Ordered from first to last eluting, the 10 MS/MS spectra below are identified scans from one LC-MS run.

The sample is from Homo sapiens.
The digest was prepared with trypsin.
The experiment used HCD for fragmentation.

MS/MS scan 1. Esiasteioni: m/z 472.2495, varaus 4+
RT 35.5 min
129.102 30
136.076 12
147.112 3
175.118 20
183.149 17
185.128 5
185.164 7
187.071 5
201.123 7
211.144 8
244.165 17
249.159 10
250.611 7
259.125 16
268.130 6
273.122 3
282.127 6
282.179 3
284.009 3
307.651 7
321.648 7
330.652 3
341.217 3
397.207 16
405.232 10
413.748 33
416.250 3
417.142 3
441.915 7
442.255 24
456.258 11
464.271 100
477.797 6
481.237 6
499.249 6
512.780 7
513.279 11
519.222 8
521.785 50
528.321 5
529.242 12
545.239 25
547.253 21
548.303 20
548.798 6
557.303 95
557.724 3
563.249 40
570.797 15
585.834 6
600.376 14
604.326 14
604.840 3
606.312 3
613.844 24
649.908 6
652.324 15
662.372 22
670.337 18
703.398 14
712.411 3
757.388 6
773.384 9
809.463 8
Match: KEM(ox)GTPLADTPTRPVTR
Est. probability: 0.90
PTMs: oxidation on M3; Source protein: Dihydropyrimidinase-related protein 5 (DPYSL5, Q9BPU6); Organism: Homo sapiens; Order not fixed by the main ion series: K1-T5, P11-T16
Annotation:
175.118: y1
183.149: internal-PL-CO
185.128: internal-LA
187.071: internal-AD
201.123: internal-VT
211.144: internal-PL
273.122: b5-H2O²⁺
282.127: b5²⁺
282.179: internal-PLA
321.648: b6-H2O²⁺
330.652: b6²⁺
397.207: internal-PLAD
405.232: y7-NH3²⁺
413.748: y7²⁺
441.915: y12³⁺
456.258: internal-TPTR
464.271: y8²⁺
499.249: b5-CH4SO
512.780: y9-H2O²⁺
521.785: y9²⁺
545.239: b5-H2O
548.303: y10-H2O²⁺
557.303: y10²⁺
563.249: b5
604.840: y11-H2O²⁺
613.844: y11²⁺
662.372: y12²⁺
712.411: y6-NH3
773.384: b7
809.463: y7-NH3

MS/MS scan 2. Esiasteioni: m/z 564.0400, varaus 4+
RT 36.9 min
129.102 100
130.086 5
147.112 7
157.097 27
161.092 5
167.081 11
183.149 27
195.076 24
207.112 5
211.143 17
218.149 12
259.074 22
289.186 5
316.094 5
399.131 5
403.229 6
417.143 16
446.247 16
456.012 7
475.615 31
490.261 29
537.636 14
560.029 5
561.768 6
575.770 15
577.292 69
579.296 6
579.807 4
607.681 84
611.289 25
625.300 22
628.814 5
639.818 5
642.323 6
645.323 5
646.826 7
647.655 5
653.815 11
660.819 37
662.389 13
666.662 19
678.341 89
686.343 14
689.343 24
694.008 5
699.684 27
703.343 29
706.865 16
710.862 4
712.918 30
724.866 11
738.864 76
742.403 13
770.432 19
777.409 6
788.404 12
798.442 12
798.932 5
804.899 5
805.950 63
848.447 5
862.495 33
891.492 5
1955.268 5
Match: GVVGGKM(ox)DENRFVAVTSSNAAK
Est. probability: 0.90
PTMs: oxidation on M7; Source protein: Dihydropyrimidinase-related protein 5 (DPYSL5, Q9BPU6); Organism: Homo sapiens; Order not fixed by the main ion series: G1-V2, G5-M7, D8-F12
Annotation:
129.102: a2
130.086: y1-NH3
147.112: y1
157.097: b2
218.149: y2
289.186: y3
403.229: y4
490.261: y5
577.292: y6
647.655: y18³⁺
653.815: b12²⁺
666.662: y19³⁺
678.341: y7
699.684: y20³⁺
703.343: b13²⁺
738.864: b14²⁺
777.409: y8
788.404: b15²⁺
804.899: y15²⁺
848.447: y9

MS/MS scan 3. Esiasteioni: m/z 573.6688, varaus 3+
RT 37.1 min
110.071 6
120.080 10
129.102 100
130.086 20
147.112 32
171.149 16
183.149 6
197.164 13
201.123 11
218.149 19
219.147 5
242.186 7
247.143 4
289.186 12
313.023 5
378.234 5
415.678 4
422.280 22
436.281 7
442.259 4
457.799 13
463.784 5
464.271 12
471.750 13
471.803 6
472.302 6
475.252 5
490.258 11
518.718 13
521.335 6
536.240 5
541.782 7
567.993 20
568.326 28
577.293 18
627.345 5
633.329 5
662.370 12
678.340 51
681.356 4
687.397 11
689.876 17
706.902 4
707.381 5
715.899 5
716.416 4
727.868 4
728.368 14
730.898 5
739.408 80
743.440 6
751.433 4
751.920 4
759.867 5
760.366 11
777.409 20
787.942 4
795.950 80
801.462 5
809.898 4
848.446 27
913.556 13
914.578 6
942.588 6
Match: KIVKEAHEPLAVADAK
Est. probability: 0.90
PTMs: none; Source protein: Nucleolar protein 58 (NOP58, Q9Y2X3); Organism: Homo sapiens; Order not fixed by the main ion series: K4-P9, L10-D14
Annotation:
110.071: Imm-H
129.102: y1-H2O
130.086: y1-NH3
147.112: y1
201.123: y2-NH3
218.149: y2
242.186: b2
567.993: precursor-NH3³⁺
568.326: precursor-NH3³⁺ isotope
681.356: y13-NH3²⁺
687.397: y7
689.876: y13²⁺
730.898: y14-NH3²⁺
739.408: y14²⁺
751.433: b14²⁺
795.950: y15²⁺

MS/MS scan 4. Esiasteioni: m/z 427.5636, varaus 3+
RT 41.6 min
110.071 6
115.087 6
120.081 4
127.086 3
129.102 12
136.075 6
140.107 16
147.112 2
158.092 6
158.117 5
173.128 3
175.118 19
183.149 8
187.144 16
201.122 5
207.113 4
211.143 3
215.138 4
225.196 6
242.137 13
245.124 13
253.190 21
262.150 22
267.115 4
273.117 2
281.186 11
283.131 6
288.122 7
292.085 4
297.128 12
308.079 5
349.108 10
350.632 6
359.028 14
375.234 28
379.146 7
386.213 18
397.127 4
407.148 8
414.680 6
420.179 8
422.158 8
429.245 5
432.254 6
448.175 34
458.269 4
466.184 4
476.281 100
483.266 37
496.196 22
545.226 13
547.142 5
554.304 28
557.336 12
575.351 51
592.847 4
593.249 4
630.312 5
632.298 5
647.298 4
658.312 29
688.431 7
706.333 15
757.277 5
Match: (ac)-C(cam)HGVPLVTISR
Est. probability: 0.99
PTMs: acetylation on the N-terminus and carbamidomethylation on C1; Order not fixed by the main ion series: C1-G3
Annotation:
110.071: Imm-H
158.092: y1-NH3
173.128: internal-VT-CO
175.118: y1
183.149: internal-PL-CO
187.144: internal-TI-CO
201.122: internal-VT
211.143: internal-PL
215.138: internal-TI
245.124: y2-NH3
262.150: y2
288.122: b5-H2O²⁺
297.128: b5²⁺
375.234: y3
397.127: b3
458.269: y4-H2O
476.281: y4
496.196: b4
557.336: y5-H2O
575.351: y5
593.249: b5
688.431: y6
706.333: b6

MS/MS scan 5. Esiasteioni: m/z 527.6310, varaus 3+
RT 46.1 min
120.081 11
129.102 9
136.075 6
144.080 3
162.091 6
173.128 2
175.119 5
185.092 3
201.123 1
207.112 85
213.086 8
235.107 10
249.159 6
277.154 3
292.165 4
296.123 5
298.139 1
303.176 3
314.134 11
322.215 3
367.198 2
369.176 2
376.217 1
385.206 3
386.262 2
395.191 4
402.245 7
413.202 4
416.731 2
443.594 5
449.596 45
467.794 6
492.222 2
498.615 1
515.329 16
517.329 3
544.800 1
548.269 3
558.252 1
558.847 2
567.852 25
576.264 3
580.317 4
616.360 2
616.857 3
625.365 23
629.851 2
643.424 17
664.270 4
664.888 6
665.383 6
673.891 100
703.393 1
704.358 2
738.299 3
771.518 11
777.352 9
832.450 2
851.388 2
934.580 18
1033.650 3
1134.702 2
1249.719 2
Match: SFPDTVYKKLVQR
Est. probability: 0.99
PTMs: none; Source protein: Dihydropyrimidinase-related protein 5 (DPYSL5, Q9BPU6); Organism: Homo sapiens; Order not fixed by the main ion series: S1-F2
Annotation:
120.081: Imm-F
136.075: Imm-Y
173.128: internal-TV-CO
175.119: y1
185.092: internal-PD-CO
201.123: internal-TV
207.112: a2
213.086: internal-PD
235.107: b2
292.165: internal-YK
296.123: internal-PDT-H2O
303.176: y2
314.134: internal-PDT
322.215: y5²⁺
386.262: y6²⁺
402.245: y3
413.202: internal-PDTV
449.596: y11³⁺
467.794: y7²⁺
515.329: y4
517.329: y8²⁺
558.847: y9-H2O²⁺
567.852: y9²⁺
576.264: internal-PDTVY
616.360: y10-H2O²⁺
616.857: y10-NH3²⁺
625.365: y10²⁺
643.424: y5
664.888: y11-H2O²⁺
665.383: y11-NH3²⁺
673.891: y11²⁺
704.358: internal-PDTVYK
771.518: y6
934.580: y7
1033.650: y8
1134.702: y9
1249.719: y10

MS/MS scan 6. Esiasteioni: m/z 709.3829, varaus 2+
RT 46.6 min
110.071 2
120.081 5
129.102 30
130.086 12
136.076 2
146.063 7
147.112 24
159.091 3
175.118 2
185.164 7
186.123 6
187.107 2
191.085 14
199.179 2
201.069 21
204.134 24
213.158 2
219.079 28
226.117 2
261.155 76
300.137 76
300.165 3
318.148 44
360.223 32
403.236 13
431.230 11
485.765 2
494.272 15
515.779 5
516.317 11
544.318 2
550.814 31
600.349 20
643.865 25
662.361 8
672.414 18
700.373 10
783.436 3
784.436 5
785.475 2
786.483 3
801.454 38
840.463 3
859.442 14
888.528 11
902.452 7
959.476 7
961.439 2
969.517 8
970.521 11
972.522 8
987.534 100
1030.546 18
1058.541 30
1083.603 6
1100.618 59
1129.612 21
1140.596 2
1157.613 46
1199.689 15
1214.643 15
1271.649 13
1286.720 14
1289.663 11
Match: MSVIWERGVVGGK
Est. probability: 0.99
PTMs: none; Source protein: Dihydropyrimidinase-related protein 5 (DPYSL5, Q9BPU6); Organism: Homo sapiens; Order not fixed by the main ion series: none
Annotation:
129.102: y1-H2O
130.086: y1-NH3
147.112: y1
159.091: Imm-W
185.164: internal-VI-CO
186.123: y2-H2O
187.107: y2-NH3
191.085: a2
201.069: b2-H2O
204.134: y2
213.158: internal-VI
219.079: b2
261.155: y3
300.137: b3-H2O
318.148: b3
360.223: y4
403.236: a4
431.230: b4
494.272: y9²⁺
516.317: y6
550.814: y10²⁺
600.349: y11²⁺
643.865: y12²⁺
672.414: y7
700.373: precursor-H2O²⁺
784.436: y8-NH3
801.454: y8
902.452: b7
959.476: b8
969.517: y9-H2O
987.534: y9
1030.546: a9
1058.541: b9
1083.603: y10-NH3
1100.618: y10
1129.612: a10
1140.596: b10-NH3
1157.613: b10
1199.689: y11
1214.643: b11
1271.649: b12
1286.720: y12

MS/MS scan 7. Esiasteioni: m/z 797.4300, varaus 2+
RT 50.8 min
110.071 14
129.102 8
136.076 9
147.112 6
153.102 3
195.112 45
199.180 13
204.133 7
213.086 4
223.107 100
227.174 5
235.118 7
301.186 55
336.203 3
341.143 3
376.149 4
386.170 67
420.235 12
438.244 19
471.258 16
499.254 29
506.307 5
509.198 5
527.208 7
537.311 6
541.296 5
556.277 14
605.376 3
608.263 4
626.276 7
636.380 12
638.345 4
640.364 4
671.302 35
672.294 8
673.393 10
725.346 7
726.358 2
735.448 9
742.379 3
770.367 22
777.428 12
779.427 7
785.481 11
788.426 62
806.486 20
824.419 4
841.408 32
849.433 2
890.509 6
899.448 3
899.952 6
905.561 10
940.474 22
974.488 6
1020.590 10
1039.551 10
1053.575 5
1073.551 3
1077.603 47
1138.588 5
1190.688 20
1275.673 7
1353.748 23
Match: (ac)-TPYLGDVAVVVHPGK
Est. probability: 0.90
PTMs: acetylation on the N-terminus; Source protein: Dihydropyrimidinase-related protein 5 (DPYSL5, Q9BPU6); Organism: Homo sapiens; Order not fixed by the main ion series: T1-P2
Annotation:
110.071: Imm-H
129.102: y1-H2O
136.076: Imm-Y
147.112: y1
204.133: y2
223.107: b2-H2O
235.118: internal-HP
301.186: y3
336.203: internal-VVH
386.170: b3-H2O
420.235: y4-H2O
438.244: y4
499.254: b4-H2O
537.311: y5
556.277: b5-H2O
636.380: y6
638.345: b12-H2O²⁺
671.302: b6-H2O
735.448: y7
770.367: b7-H2O
788.426: precursor-H2O²⁺
806.486: y8
841.408: b8-H2O
905.561: y9
940.474: b9-H2O
1020.590: y10
1039.551: b10-H2O
1077.603: y11
1190.688: y12
1275.673: b12-H2O
1353.748: y13

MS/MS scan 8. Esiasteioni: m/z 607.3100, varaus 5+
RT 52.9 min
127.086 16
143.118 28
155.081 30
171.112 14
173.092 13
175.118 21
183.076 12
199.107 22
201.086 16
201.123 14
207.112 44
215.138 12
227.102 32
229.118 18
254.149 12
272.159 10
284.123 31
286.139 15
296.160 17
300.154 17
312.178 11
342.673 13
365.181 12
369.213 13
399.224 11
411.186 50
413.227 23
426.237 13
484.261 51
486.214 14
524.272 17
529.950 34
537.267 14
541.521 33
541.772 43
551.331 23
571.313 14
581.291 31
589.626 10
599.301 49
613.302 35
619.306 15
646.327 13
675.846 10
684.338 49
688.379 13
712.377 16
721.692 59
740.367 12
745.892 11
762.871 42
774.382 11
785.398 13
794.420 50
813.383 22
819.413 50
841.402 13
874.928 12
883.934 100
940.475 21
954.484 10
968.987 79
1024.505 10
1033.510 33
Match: EALDLGITGPEGIEISRPEELEAEATHR
Est. probability: 0.99
PTMs: none; Source protein: Dihydropyrimidinase-related protein 5 (DPYSL5, Q9BPU6); Organism: Homo sapiens; Order not fixed by the main ion series: E1-A2, L3-G6, T8-G9, S16-L21
Annotation:
127.086: internal-GP-CO
143.118: internal-LG-CO
155.081: internal-GP
171.112: internal-LG
173.092: a2
175.118: y1
183.076: b2-H2O
199.107: internal-PE-CO
201.086: b2
201.123: internal-IS
215.138: internal-IT
227.102: internal-PE
229.118: internal-LD
254.149: internal-GIT-H2O
272.159: internal-GIT
284.123: internal-GPE
286.139: internal-DLG
296.160: b3-H2O
300.154: internal-ALD
312.178: y2
342.673: y6²⁺
369.213: internal-ITGP
399.224: internal-LDLG
411.186: b4-H2O
413.227: y3
484.261: y4
524.272: b5-H2O
581.291: b6-H2O
589.626: y15³⁺
599.301: b6
613.302: y5
646.327: y17³⁺
684.338: y6
721.692: y19³⁺
762.871: y13²⁺
774.382: y21³⁺
813.383: y7
819.413: y14²⁺
874.928: y15-H2O²⁺
883.934: y15²⁺
940.475: y16²⁺
968.987: y17²⁺
1024.505: y18-H2O²⁺
1033.510: y18²⁺

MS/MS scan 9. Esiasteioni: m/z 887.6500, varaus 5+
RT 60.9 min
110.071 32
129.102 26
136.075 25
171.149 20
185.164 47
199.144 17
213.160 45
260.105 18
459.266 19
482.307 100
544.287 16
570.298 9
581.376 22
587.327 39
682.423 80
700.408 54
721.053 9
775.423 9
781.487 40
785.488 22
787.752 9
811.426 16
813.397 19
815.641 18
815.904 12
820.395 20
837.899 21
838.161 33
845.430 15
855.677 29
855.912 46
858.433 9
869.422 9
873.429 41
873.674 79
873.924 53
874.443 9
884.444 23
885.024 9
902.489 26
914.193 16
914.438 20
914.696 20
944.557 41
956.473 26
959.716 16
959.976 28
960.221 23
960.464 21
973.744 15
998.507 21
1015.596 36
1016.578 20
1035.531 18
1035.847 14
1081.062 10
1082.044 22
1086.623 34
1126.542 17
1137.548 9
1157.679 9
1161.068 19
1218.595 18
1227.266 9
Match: MQGKVVLAETTTAHATLTGLHYYHQDWSHAAAYVTVPPLR
Est. probability: 0.90
PTMs: none; Source protein: Dihydropyrimidinase-related protein 5 (DPYSL5, Q9BPU6); Organism: Homo sapiens; Order not fixed by the main ion series: M1-Q2, G3-V5, V6-A13, H14-H21, Y22-D26, W27-H29, P37-R40
Annotation:
110.071: Imm-H
136.075: Imm-Y
260.105: b2
482.307: y4
544.287: b5
581.376: y5
682.423: y6
721.053: b21³⁺
775.423: y14-H2O²⁺
781.487: y7
811.426: b16-H2O²⁺
944.557: y8
956.473: b26³⁺
1015.596: y9
1035.531: y27³⁺
1081.062: b21²⁺
1086.623: y10
1137.548: y19²⁺
1157.679: y11
1218.595: b33³⁺

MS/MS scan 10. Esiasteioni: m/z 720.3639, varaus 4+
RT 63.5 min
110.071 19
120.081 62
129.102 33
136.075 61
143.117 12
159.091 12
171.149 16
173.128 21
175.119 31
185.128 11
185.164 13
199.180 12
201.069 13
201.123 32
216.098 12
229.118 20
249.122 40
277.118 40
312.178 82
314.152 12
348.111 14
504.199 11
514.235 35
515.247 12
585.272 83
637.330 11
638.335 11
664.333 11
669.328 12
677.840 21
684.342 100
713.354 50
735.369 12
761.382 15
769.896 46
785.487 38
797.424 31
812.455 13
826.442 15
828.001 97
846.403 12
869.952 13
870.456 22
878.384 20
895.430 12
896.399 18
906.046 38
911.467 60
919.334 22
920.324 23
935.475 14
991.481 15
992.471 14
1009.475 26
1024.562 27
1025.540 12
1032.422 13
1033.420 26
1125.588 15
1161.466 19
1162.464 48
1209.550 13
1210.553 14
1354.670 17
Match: LDTNTSTYLMSLLANDTLNIVASDHR
Est. probability: 0.99
PTMs: none; Source protein: Dihydropyrimidinase-related protein 5 (DPYSL5, Q9BPU6); Organism: Homo sapiens; Order not fixed by the main ion series: L1-D2, T3-Y8, N15-D16, S23-D24
Annotation:
110.071: Imm-H
136.075: Imm-Y
175.119: y1
185.128: internal-LA
201.123: a2
216.098: internal-TN
229.118: b2
312.178: y2
514.235: y4
585.272: y5
669.328: y12-NH3²⁺
677.840: y12²⁺
684.342: y6
713.354: y13²⁺
761.382: y14-NH3²⁺
769.896: y14²⁺
797.424: y7
826.442: y15²⁺
869.952: y16²⁺
870.456: y16²⁺ isotope
878.384: b8-H2O
896.399: b8
911.467: y8
935.475: y17²⁺
991.481: b9-H2O
1009.475: b9
1024.562: y9
1125.588: y10
1209.550: b11-H2O
1210.553: b11-H2O isotope
1354.670: y12